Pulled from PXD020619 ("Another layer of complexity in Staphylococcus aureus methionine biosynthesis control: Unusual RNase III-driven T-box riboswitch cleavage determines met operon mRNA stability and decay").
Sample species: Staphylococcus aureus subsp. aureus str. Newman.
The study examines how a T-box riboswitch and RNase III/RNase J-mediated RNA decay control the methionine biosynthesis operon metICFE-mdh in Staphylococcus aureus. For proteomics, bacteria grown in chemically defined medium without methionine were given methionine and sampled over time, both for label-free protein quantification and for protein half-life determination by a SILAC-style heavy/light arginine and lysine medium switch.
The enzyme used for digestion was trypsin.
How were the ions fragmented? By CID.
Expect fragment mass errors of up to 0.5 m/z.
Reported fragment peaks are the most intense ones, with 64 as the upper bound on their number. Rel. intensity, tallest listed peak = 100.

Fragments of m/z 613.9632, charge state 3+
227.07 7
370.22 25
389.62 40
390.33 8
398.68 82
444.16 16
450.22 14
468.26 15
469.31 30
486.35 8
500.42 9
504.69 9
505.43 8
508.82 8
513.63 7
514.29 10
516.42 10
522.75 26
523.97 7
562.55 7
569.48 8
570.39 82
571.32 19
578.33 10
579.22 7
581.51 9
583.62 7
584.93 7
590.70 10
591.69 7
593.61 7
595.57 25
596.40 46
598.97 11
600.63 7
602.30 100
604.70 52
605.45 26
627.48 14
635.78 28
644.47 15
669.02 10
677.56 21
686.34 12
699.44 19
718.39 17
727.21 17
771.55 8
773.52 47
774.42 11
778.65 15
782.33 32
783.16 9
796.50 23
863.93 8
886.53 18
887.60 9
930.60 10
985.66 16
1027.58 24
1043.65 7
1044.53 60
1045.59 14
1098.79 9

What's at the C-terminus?
R, that is, arginine.

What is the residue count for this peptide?
Its length is 15 residues.

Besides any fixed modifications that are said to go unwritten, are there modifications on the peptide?
Yes, the following: a heavy SILAC label on R4 and a heavy SILAC label on R15.

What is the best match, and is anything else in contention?
  LYQR(+10.01)EDDNPETVANR(+10.01), 99%

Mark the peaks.
370.22 → y3
398.68 → y7(2+)
469.31 → y4
522.75 → b8(2+)
570.39 → y5
571.32 → y5+i
635.78 → b10(2+) or y11(2+)
677.56 → b11-18(2+)
686.34 → b11(2+)
699.44 → y6
718.39 → y12(2+)
771.55 → b13(2+)
773.52 → y13-18(2+)
782.33 → y13(2+)
796.50 → y7
863.93 → y14(2+)
930.60 → b7
1044.53 → b8
1045.59 → b8+i

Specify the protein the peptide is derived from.
Adenylate kinase (adk, P65201), residues 157 to 171.